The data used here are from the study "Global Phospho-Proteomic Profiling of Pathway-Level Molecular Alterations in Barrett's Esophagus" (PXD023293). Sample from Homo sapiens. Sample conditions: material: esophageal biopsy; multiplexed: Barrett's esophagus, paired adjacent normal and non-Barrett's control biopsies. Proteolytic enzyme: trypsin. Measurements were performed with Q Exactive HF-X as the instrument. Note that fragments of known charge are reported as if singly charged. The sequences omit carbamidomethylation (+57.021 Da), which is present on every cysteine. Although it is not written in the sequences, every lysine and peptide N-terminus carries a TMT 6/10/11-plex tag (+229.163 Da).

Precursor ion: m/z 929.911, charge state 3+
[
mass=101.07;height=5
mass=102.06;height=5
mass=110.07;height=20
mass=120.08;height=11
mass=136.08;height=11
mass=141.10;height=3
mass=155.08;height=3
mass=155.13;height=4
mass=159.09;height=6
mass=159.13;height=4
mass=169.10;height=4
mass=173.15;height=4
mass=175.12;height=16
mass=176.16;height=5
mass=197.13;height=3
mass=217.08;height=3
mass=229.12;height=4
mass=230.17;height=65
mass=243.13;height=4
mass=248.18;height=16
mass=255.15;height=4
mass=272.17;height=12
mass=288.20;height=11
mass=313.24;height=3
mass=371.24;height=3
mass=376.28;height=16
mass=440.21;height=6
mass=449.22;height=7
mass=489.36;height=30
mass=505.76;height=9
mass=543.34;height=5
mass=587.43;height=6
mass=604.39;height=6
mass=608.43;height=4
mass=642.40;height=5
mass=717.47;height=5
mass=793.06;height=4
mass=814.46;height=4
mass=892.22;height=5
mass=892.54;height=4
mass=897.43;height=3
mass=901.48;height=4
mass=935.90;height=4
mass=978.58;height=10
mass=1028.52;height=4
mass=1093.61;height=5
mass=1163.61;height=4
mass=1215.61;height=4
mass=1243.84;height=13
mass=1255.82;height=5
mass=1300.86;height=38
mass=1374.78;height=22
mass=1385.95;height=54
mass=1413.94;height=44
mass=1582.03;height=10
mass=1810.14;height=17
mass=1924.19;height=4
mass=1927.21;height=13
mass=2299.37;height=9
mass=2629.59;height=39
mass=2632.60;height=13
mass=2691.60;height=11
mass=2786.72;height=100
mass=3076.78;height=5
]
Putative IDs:
#1 KGLKEGIPALDNFLDKL (99%)
Modified residues: only the fixed ones
Cleavages seen: 11 of 16
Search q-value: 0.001
From protein: Elongation factor 2 (EEF2, P13639)
Protein positions: 842-858
Precursor neutral mass: 2786.711 Da
Stretches of unproven order: G2-E5, P8-A9, K16-L17
Annotation:
* 102.06 = imm E
* 120.08 = imm F
* 230.17 = intact tag
* 489.36 = y2
* 587.43 = b1
* 604.39 = y3
* 717.47 = y4
* 978.58 = y6
* 1093.61 = y7
* 1243.84 = b5
* 1300.86 = b6
* 1374.78 = y10
* 1385.95 = a7
* 1413.94 = b7
* 1582.03 = b9
* 1810.14 = b11
* 1924.19 = b12
* 2299.37 = b15